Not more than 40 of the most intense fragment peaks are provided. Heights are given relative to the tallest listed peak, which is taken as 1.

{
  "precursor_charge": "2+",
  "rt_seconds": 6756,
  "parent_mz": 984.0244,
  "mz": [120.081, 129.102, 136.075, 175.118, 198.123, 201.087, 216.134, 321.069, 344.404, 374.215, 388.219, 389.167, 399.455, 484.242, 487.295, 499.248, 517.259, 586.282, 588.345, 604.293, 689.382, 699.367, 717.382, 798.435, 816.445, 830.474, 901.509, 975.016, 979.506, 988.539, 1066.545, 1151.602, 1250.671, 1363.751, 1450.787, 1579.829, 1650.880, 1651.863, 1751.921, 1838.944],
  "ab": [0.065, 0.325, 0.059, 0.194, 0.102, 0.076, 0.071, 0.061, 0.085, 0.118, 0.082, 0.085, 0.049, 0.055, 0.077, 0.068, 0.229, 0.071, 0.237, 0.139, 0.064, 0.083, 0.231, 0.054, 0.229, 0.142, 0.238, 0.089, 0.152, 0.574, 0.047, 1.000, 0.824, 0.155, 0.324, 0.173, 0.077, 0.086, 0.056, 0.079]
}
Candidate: KSTAESIVYSALETLAQR (prob. 99%)
Modifications: none
Elemental formula: C85H143N23O30
Calculated mass: 1966.0371 Da
Matched intensity: 89%
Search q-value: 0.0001
Source protein: Small ribosomal subunit protein uS7 (rpsG, P66607)
Annotated peaks:
* 136.08 = immonium Y
* 175.12 = y_1+
* 198.12 = b_2-H2O+
* 201.09 = internal AE
* 216.13 = b_2+
* 374.22 = y_3+
* 388.22 = b_4+
* 389.17 = internal STAE
* 487.30 = y_4+
* 499.25 = b_5-H2O+
* 517.26 = b_5+
* 586.28 = b_6-H2O+
* 588.35 = y_5+
* 604.29 = b_6+
* 689.38 = a_7+
* 699.37 = b_7-H2O+
* 717.38 = b_7+
* 798.44 = b_8-H2O+
* 816.45 = b_8+
* 830.47 = y_7+
* 901.51 = y_8+
* 975.02 = precursor-H2O++
* 979.51 = b_9+
* 988.54 = y_9+
* 1066.55 = b_10+
* 1151.60 = y_10+
* 1250.67 = b_12+
* 1363.75 = y_12+
* 1450.79 = y_13+
* 1579.83 = y_14+
* 1650.88 = y_15+
* 1751.92 = y_16+
* 1838.94 = y_17+

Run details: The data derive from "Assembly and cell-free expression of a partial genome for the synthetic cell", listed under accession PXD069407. Recorded for this sample: material: cell-free expression reaction (PURE system); time: 16 h at 37 °C; extract: tryptic digest. The digesting enzyme was trypsin. MS instrument: Q Exactive.